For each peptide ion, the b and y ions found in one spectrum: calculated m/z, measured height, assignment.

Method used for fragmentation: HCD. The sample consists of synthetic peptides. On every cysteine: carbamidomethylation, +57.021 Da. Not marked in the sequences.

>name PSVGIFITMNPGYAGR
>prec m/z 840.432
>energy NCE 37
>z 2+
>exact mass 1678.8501
MZ	Rel. Int. (%)	Annotation
175.119	29	y1+
185.092	56	b2+
284.160	6	b3+
303.178	7	y3+
341.182	56	b4+
454.266	7	b5+
601.334	5	b6+
620.315	47	y6+
734.358	24	y7+
865.398	28	y8+
966.446	70	y9+
1079.530	58	y10+
1226.599	100	y11+
1339.683	8	y12+
1396.704	39	y13+
1495.773	5	y14+

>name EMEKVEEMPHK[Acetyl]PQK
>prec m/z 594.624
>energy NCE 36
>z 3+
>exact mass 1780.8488
MZ	Rel. Int. (%)	Annotation
147.113	45	y1+
261.090	22	b2+
275.171	8	y2+
340.198	31	y5++
372.224	90	y3+
388.724	78	y6++
390.133	9	b3+
454.245	10	y7++
518.228	6	b4+
542.330	74	y4+
583.287	10	y9++
617.296	24	b5+
632.821	22	y10++
679.389	33	y5+
696.869	22	y11++
746.339	8	b6+
761.390	8	y12++
776.441	100	y6+
875.382	20	b7+
907.482	18	y7+
1036.524	9	y8+
1165.567	23	y9+
1240.534	7	b10+

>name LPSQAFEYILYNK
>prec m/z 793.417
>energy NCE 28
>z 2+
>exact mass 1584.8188
MZ	Rel. Int. (%)	Annotation
147.113	8	y1+
211.144	17	b2+
261.156	32	y2+
298.176	6	b3+
424.219	30	y3+
426.235	8	b4+
497.272	14	b5+
537.303	30	y4+
644.340	11	b6+
650.387	11	y5+
688.348	8	y11++
736.875	100	y12++
773.383	8	b7+
813.451	16	y6+
936.446	17	b8+
942.493	16	y7+
1049.530	24	b9+
1089.562	39	y8+
1160.599	38	y9+
1162.614	9	b10+
1288.657	11	y10+
1325.678	6	b11+
1375.689	33	y11+

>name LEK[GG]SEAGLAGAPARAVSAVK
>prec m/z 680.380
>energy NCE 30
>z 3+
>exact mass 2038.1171
MZ	Rel. Int. (%)	Annotation
147.113	16	y1+
243.134	9	b2+
246.181	5	y2+
317.218	2	y3+
404.250	3	y4+
449.777	4	y9++
485.272	25	b3+
513.806	6	y11++
549.325	11	y12++
572.304	4	b4+
605.867	4	y13++
634.378	27	y14++
669.896	32	y15++
701.346	2	b5+
734.418	30	y16++
768.910	6	b15++
772.384	3	b6+
777.934	100	y17++
829.405	3	b7+
861.960	2	b17++
897.479	6	b18++
898.547	15	y9+
899.003	43	y18++
942.489	2	b8+
947.013	3	b19++
963.524	6	y19++
969.584	2	y10+
1026.605	8	y11+
1097.643	7	y12+
1267.748	1	y14+
1309.675	1	b13+

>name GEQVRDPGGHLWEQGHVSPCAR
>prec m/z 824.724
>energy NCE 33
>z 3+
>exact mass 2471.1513
MZ	Rel. Int. (%)	Annotation
175.119	21	y1+
187.071	11	b2+
406.187	10	y3+
413.703	12	y7++
503.239	90	y4+
506.243	16	y9++
517.244	89	b10++
573.786	30	b11++
590.271	56	y5+
666.826	19	b12++
685.326	100	b6+
689.340	52	y6+
731.347	13	b13++
826.399	26	y7+
883.420	48	y8+
892.417	10	b16++
894.423	21	y16++
896.422	39	b9+
1011.479	29	y9+
1033.481	29	b10+
1140.521	44	y10+
1146.565	21	b11+
1326.601	37	y11+
1332.644	13	b12+

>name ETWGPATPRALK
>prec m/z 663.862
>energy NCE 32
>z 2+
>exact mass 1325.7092
MZ	Rel. Int. (%)	Annotation
147.113	10	y1+
231.098	9	b2+
260.197	2	y2+
331.234	1	y3+
417.177	3	b3+
427.266	43	y8++
455.777	26	y9++
474.198	4	b4+
487.335	1	y4+
548.817	28	y10++
584.388	46	y5+
599.341	7	y11++
685.436	23	y6+
756.473	15	y7+
853.525	91	y8+
910.547	100	y9+
996.490	1	b9+
1096.626	16	y10+
1180.611	4	b11+

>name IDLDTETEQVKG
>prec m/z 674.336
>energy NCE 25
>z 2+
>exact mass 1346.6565
MZ	Rel. Int. (%)	Annotation
204.134	41	y2+
229.118	92	b2+
303.203	12	y3+
342.202	18	b3+
431.261	14	y4+
446.225	3	y8++
457.229	30	b4+
558.277	9	b5+
560.280	34	y10++
617.794	4	y11++
636.820	2	b11++
661.352	38	y6+
687.320	8	b6+
788.367	3	b7+
790.394	40	y7+
891.442	74	y8+
917.410	6	b8+
1006.469	100	y9+
1045.468	11	b9+
1119.553	88	y10+
1144.537	19	b10+
1234.580	65	y11+

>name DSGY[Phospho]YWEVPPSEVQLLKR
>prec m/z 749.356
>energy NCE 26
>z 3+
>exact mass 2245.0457
MZ	Rel. Int. (%)	Annotation
175.119	2	y1+
260.088	1	b3+
503.117	13	b4+
535.322	3	y9++
583.848	100	y10++
633.382	14	y11++
666.181	7	b5+
697.904	11	y12++
790.943	21	y13++
852.260	5	b6+
872.475	17	y14++
981.303	6	b7+
1022.501	3	y16++
1069.636	7	y9+
1080.371	9	b8+
1166.689	16	y10+

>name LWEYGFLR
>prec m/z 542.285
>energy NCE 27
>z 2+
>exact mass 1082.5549
MZ	Rel. Int. (%)	Annotation
175.119	3	y1+
288.203	2	y2+
300.171	39	b2+
429.213	8	b3+
435.271	2	y3+
485.743	6	y7++
492.293	16	y4+
655.356	40	y5+
784.399	100	y6+
970.478	14	y7+

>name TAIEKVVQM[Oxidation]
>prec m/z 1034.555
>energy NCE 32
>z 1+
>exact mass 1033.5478
MZ	Rel. Int. (%)	Annotation
166.053	2	y1+
173.092	7	b2+
286.176	17	b3+
294.112	4	y2+
393.180	4	y3+
415.219	34	b4+
492.249	2	y4+
543.314	23	b5+
620.344	11	y5+
642.382	100	b6+
741.451	44	b7+
749.386	6	y6+
869.509	12	b8+

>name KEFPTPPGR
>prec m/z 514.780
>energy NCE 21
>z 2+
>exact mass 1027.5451
MZ	Rel. Int. (%)	Annotation
175.119	2	y1+
258.145	11	b2+
312.677	8	y6++
386.211	24	y7++
405.213	54	b3+
426.246	18	y4+
502.266	1	b4+
527.294	6	y5+
603.314	9	b5+
624.346	100	y6+
771.415	62	y7+
900.457	56	y8+

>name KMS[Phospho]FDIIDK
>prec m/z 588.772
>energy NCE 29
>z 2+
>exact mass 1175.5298
MZ	Rel. Int. (%)	Annotation
147.113	60	y1+
260.143	36	b2+
262.140	100	y2+
375.224	31	y3+
488.308	29	y4+
689.236	23	b5+
750.403	22	y6+
802.320	34	b6+
915.405	19	b7+
917.402	20	y7+
1030.432	23	b8+
1048.442	11	y8+